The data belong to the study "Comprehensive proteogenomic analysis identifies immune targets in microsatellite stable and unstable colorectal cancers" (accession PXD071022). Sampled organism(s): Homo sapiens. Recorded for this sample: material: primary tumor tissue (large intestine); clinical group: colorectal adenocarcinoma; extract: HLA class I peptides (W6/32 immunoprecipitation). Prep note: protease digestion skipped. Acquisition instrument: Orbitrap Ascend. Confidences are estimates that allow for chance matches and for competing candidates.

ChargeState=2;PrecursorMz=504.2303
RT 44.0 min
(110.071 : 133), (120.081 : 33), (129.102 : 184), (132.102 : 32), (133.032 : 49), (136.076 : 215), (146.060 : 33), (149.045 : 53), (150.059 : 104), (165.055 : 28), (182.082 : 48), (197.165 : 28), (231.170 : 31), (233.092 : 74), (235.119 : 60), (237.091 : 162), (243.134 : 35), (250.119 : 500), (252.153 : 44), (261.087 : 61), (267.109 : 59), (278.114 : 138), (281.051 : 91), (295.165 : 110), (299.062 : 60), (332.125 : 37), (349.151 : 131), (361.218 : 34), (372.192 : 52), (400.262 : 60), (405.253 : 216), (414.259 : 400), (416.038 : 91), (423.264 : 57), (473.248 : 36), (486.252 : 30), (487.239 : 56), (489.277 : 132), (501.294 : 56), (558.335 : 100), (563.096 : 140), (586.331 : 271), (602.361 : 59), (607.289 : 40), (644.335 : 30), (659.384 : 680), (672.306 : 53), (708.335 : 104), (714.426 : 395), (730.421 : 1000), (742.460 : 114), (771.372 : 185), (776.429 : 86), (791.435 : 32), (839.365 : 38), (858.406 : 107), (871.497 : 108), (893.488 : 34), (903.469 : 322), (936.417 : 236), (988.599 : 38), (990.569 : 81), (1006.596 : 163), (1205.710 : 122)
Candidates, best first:
1. APEKDMVSM (90%)
Matched intensity: 11% | Cleavages seen: 5 of 8 | Taxon: Homo sapiens | Measured neutral mass: 1006.446 Da | Order not fixed by the main ion series: E3-M6
Annotated peaks: 150.059 y1 | 237.091 y2 | 672.306 b6 | 771.372 b7 | 839.365 y7 | 858.406 b8 | 936.417 y8
Likely interfering peptide: NYAGLQRSV, 2+, precursor 504.27. Ions: 278.114 b2 | 349.151 b3 | 361.218 y3 | 489.277 y4 | 602.361 y5 | 659.384 y6 | 730.421 y7 | 893.488 y8